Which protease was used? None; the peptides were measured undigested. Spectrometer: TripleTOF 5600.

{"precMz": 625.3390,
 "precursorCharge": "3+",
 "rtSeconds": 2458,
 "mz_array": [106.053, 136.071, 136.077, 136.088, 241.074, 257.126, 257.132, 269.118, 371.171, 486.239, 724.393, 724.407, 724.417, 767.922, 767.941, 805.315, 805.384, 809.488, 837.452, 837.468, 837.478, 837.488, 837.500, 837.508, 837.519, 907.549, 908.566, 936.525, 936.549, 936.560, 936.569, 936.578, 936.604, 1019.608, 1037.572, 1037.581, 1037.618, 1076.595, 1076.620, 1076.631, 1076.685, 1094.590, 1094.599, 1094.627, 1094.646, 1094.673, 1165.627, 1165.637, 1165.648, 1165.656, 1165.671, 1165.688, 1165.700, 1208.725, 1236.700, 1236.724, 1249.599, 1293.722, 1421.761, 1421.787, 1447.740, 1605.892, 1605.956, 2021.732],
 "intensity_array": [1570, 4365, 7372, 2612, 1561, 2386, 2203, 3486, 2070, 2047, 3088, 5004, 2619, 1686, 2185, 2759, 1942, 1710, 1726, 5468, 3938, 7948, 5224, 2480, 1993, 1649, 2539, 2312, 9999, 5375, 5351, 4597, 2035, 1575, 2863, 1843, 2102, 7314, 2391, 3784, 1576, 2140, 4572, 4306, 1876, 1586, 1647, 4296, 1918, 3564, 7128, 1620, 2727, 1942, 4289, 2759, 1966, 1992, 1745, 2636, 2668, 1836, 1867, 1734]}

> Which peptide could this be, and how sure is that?
[Acetyl]-SEPIRVLVTGAAGQIAYS (99%)

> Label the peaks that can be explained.
mz,ion
936.55,b8
136.08,immonium Y
1094.63,b10
1236.70,b12
837.48,b7
1165.66,b11
269.12,y2
724.39,b6
1421.79,b14
908.57,a8
1076.62,b10-H2O
257.13,AGQ internal
767.94,b15²⁺
1293.72,b13
1037.58,b9
1605.89,b16
809.49,a7
1019.61,b9-H2O
106.05,y1
241.07,b2-H2O

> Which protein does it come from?
Malate dehydrogenase, cytoplasmic (MDH1, P40925), residues 2 to 19.

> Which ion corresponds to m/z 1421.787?
You are looking at b14 at m/z 1421.787, which corresponds to the first 14 residues (SEPIRVLVTGAAGQ), charge 1+.

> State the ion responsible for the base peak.
It is b8 at m/z 936.549: the first 8 residues (SEPIRVLV), charge 1+.

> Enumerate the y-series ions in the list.
y1 and y2.